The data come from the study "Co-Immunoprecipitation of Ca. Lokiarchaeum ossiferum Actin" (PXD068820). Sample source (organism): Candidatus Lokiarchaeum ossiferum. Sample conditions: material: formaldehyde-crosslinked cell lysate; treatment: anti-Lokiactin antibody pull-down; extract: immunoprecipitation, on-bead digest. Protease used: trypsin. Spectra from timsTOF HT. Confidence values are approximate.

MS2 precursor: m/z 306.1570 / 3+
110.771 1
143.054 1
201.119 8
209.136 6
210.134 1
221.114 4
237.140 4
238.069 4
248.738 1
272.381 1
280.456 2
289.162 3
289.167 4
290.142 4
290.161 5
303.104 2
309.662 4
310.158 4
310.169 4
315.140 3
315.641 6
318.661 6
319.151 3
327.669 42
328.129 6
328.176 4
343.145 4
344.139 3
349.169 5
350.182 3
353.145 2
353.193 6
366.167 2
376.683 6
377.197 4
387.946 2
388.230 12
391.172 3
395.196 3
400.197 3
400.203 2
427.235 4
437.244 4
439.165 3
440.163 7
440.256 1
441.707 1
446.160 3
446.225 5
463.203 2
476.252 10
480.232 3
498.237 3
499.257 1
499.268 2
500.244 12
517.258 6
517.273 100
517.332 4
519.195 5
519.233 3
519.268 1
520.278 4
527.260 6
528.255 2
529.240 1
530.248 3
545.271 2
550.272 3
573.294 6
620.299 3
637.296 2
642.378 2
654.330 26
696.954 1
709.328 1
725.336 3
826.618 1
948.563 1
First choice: YVHEVNR (0.99)
Molecular formula: C40H61N13O12
Matched intensity: 47%
Bond coverage: 4 of 6
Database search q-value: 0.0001
From protein: Isoleucine--tRNA ligase (NEF87_004628, A0ABY6HXU0)
Taxon: Candidatus Lokiarchaeum
Precursor neutral mass: 915.449 Da
Assignments:
- y2, 289.162
- y5-H2O 2+, 318.661
- y5 2+, 327.669
- y3, 388.230
- b3, 400.197
- y4-H2O, 499.257
- y4-NH3, 500.244
- y4, 517.273
- b4, 529.240
- y5, 654.330